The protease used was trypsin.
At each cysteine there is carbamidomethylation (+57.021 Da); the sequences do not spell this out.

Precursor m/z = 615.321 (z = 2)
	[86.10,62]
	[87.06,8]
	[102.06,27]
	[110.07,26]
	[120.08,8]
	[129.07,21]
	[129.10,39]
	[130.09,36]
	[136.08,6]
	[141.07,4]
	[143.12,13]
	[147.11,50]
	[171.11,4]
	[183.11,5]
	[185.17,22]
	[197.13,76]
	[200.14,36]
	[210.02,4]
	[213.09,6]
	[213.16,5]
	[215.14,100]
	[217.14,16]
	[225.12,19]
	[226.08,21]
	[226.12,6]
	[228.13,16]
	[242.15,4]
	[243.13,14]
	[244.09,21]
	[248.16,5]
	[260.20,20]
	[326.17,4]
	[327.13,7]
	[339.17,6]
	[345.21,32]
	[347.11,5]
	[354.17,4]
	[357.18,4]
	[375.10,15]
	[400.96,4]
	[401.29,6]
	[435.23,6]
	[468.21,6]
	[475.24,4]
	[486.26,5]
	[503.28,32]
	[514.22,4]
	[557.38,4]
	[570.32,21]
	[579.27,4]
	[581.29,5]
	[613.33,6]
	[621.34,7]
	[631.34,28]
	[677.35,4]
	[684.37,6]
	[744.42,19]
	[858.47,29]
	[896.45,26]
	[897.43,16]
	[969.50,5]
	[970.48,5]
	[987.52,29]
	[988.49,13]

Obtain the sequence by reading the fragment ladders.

The precursor at m/z 615.321 with charge 2+ has a neutral mass of 1228.627 Da.

y ions read from the C-terminal end; the starting point is water plus a proton (19.018):
y1 147.11: +128.09 = K
y2 260.20: +113.09 = L/I
y4 503.28: +243.08 = tentatively D + Q, or E + N, order unknown
y5 631.34: +128.06 = Q
y6 744.42: +113.08 = L/I
y7 858.47: +114.05 = N
y8 987.52: +129.05 = E
Gap from the last y ion to MH+: 242.11 = tentatively E + L/I, or N + Q, order unknown

These steps get as far as [242.11 Da]ENLQ[243.08 Da]LK, leaving the gaps open. Mass does not tell L from I, so L stands for either.

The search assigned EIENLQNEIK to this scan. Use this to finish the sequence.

Gap 242.11 -> EI (242.127)
Gap 243.08 -> NE (243.086)
Its calculated mass is 1228.630 Da, and the precursor gives 1228.627.

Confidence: very high, 99%
What each peak is:
imm L/I 86.10
imm N 87.06
a1 102.06
y1-18 129.10
y1-17 130.09
y1 147.11
internal NL-28 200.14
a2 215.14
b2-18 225.12
internal EN-18 226.08
internal NL 228.13
internal LQ 242.15
b2 243.13
internal EN 244.09
y2 260.20
internal IEN-18 339.17
b3-18 354.17
internal IEN 357.18
b4-18 468.21
y4-17 486.26
y4 503.28
b5-18 581.29
y5-18 613.33
y5 631.34
y6 744.42
y7 858.47
y8-18 969.50
y8-17 970.48
y8 987.52